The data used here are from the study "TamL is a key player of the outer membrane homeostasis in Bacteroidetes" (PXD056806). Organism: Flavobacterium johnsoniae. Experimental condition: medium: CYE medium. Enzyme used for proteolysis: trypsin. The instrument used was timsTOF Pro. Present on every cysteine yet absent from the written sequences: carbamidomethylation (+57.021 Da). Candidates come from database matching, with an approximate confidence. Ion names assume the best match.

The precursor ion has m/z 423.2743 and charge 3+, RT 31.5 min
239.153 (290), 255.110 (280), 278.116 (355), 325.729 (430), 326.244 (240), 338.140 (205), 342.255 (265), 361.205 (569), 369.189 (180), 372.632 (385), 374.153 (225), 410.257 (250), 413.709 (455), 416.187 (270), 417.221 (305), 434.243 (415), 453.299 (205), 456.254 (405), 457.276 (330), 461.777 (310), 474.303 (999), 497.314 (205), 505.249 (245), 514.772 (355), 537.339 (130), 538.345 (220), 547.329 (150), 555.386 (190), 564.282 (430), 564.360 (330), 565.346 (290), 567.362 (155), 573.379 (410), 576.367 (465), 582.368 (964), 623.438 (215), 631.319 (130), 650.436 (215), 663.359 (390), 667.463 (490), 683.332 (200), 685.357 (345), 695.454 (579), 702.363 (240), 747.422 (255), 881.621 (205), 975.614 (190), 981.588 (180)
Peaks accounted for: 474.30 = y4, 573.38 = y5 +V, 582.37 = b5, 695.45 = b6 +I, 457.28 = y4-NH3, 564.36 = b5-H2O, 565.35 = b5-NH3, 538.35 = b10-H2O++, 667.46 = a6, 326.24 = internal IVL
Best match: KVRPTIVLVSR
Probability: 90%
Modified residues: none
Theoretical neutral mass: 1266.8136 Da
Error: -9.9 ppm
Cleavages seen: 3 of 10
Precursor neutral mass: 1266.801 Da
Order not shown by the fragments: K1-T5, L8-R11